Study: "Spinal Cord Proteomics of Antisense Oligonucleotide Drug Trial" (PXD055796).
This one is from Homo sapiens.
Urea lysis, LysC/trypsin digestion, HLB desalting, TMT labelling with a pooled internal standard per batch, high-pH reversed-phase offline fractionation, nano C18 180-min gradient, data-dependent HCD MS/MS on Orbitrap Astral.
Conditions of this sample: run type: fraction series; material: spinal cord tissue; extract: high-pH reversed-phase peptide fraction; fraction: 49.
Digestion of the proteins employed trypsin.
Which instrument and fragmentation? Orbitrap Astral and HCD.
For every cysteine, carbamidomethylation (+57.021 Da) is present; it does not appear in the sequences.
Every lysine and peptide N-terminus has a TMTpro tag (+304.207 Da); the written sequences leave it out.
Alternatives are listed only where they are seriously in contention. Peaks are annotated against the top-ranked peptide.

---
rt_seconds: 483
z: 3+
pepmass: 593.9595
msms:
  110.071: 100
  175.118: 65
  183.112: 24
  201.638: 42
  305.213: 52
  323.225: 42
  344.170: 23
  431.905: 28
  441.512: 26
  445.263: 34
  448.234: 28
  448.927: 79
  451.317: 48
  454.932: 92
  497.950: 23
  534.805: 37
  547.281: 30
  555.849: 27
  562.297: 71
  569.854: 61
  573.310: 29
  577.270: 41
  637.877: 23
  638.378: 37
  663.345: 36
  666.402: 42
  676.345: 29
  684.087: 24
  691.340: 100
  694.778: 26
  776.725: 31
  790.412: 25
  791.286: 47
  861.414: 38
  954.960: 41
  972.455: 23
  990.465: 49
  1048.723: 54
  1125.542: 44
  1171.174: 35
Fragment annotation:
y1 +R 175.118
y3 +SW 448.234
y4 +E 577.270
y5 +V 676.345
y7 +NA 861.414
y8 +E 990.465
b2 +PC 562.297
b3 +E 691.340
b4 +V 790.412
y2-NH3 344.170
y8-H2O 972.455
a3 663.345
intact tag 305.213
Candidate peptides:
* PCEVENAVESWR (prob. 0.99)
Mods: only the fixed ones | Backbone bonds with an ion: 8 of 11 | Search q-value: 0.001 | Protein match: F-actin-capping protein subunit alpha-2 (CAPZA2, P47755) | Species: Homo sapiens | Residues whose order the peaks leave open: P1-C2, N6-A7, S10-W11